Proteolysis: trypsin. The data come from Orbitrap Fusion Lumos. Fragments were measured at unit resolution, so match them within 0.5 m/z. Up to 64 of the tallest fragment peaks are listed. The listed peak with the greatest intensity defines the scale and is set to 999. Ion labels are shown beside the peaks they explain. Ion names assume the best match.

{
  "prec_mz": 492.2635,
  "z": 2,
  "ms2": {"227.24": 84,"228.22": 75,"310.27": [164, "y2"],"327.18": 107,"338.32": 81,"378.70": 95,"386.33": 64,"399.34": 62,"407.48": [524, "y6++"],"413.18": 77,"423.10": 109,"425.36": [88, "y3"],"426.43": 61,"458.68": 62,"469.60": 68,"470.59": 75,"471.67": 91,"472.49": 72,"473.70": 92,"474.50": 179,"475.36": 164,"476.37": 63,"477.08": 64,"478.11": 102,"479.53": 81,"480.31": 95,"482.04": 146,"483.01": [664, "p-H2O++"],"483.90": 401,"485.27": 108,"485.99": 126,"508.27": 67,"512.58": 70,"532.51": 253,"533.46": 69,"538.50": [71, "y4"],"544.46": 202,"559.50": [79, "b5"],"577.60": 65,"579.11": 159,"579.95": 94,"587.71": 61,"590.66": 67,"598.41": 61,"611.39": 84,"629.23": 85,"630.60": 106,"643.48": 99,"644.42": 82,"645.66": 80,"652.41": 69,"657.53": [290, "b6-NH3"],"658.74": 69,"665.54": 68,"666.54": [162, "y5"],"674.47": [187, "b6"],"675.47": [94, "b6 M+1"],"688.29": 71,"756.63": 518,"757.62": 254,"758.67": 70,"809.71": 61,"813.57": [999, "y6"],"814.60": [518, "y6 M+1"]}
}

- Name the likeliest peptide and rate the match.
  AVFQLDYK - 98%

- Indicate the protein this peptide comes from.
  Glycerol-3-phosphate dehydrogenase (SELMODRAFT_183439, D8SWW4), residues 127 to 134 (shared; other genes: 1).